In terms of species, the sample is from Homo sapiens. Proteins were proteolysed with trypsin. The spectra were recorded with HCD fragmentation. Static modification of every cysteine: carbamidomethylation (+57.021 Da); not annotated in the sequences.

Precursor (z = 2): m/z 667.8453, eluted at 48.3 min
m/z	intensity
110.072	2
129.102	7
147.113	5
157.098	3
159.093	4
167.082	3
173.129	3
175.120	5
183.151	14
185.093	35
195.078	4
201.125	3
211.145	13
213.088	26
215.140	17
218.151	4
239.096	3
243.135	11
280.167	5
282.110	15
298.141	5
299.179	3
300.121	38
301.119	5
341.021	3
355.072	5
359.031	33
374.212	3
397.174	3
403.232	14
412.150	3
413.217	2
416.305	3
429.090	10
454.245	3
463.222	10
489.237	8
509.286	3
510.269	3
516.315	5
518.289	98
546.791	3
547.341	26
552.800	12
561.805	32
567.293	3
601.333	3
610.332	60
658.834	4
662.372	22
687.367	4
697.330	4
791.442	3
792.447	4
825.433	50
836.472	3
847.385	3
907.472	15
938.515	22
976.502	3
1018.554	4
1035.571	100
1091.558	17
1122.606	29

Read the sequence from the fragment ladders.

For precursor m/z 667.8453 and charge 2+: neutral mass 1333.676 Da.

y-ion ladder, read starting at the C-terminus, from H2O plus a proton (19.018):
y1 147.113: +128.095 = K
y3 416.305: +269.192 = perhaps L/I + R (order unknown)
y4 547.341: +131.036 = M
y5 662.372: +115.031 = D
y6 825.433: +163.061 = Y
y7 938.515: +113.082 = L/I
y8 1035.571: +97.056 = P
y9 1122.606: +87.035 = S
Beyond the last y ion, up to the whole peptide (MH+): 212.08 = perhaps D + P (order unknown)

From the N-terminus, the b series, with one proton (1.007) as its origin:
b2 213.088: +212.081 = perhaps D + P (order unknown)
b3 300.121: +87.033 = S
b4 397.174: +97.053 = P

That gives [gap 212.081]SPLYDM[gap 269.192]K; these steps do not settle the rest. Any L could be I.

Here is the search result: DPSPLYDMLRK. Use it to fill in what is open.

212.081 = DP (calculated 212.080)
269.192 = LR (calculated 269.185)
Total: 1333.670 Da calculated, 1333.676 Da from the precursor.

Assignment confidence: 99%
Explained peaks: y_1-H2O at 129.102, y_1 at 147.113, int. PL-CO at 183.151, a_2 at 185.093, b_2-H2O at 195.078, int. PL at 211.145, b_2 at 213.088, b_3-H2O at 282.110, b_3 at 300.121, int. PLY at 374.212, b_4 at 397.174, y_6 2+ at 413.217, y_3 at 416.305, int. PLYD at 489.237, y_8-H2O 2+ at 509.286, y_8 2+ at 518.289, y_4 at 547.341, y_9-H2O 2+ at 552.800, y_9 2+ at 561.805, y_10 2+ at 610.332, prec-H2O 2+ at 658.834, y_5 at 662.372, y_6 at 825.433, y_7 at 938.515, y_8 at 1035.571, y_9 at 1122.606